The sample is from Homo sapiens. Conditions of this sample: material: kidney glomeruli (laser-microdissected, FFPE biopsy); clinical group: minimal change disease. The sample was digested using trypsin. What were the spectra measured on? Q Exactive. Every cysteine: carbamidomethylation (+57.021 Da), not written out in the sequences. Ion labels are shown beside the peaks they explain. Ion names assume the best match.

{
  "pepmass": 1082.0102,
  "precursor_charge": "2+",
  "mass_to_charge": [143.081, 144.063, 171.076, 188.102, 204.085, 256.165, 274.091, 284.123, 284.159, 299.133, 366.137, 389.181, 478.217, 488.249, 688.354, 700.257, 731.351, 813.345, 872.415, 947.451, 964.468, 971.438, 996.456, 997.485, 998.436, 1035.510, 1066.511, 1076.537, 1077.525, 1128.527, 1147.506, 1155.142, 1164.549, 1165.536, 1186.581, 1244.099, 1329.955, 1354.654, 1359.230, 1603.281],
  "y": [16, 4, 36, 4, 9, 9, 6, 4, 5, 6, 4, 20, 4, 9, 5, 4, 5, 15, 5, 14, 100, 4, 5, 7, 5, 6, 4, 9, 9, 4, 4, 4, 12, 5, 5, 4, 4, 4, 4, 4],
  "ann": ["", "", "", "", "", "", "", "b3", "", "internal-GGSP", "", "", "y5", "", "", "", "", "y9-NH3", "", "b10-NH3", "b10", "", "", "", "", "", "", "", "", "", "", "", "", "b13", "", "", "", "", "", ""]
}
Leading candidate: EPGPPLASSQGGSPAPSPAGCGGK (prob. 60%)
Neutral mass: 2162.006 Da